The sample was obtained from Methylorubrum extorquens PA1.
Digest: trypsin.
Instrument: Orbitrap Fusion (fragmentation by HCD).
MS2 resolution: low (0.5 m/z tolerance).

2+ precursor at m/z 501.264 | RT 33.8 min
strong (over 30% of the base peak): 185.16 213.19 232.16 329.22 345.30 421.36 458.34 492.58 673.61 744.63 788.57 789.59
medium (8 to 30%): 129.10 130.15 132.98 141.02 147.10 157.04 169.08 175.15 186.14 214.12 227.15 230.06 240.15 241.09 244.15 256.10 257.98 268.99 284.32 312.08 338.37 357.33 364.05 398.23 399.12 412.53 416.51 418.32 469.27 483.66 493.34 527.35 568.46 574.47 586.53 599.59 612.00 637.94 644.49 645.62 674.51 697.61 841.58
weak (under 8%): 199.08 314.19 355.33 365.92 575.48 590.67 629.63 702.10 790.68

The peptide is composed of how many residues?
Residues: 9.

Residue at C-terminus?
It is arginine (R).

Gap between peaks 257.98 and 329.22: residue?
The gap amounts to 71.24; the matching residue is alanine (A) at residue mass 71.04.

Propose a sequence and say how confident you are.
1. C[+57.0215]PASQLIGR | 99%

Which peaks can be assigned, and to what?
132.98 [a1] | 175.15 [y1] | 230.06 [a2 or y4^2+] | 232.16 [y2] | 240.15 [b2-H2O] | 257.98 [b2] | 329.22 [b3] | 345.30 [y3] | 398.23 [b4-H2O] | 421.36 [y8^2+] | 458.34 [y4] | 492.58 [precursor-H2O^2+] | 527.35 [b5-NH3] | 586.53 [y5] | 673.61 [y6] | 674.51 [y6 13C] | 744.63 [y7] | 841.58 [y8]

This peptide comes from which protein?
AIG2 family protein (TK0001_2769, A0A2N9APS2), residues 20 to 28; number of other genes with the same peptide: 1.

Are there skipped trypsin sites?
There are none.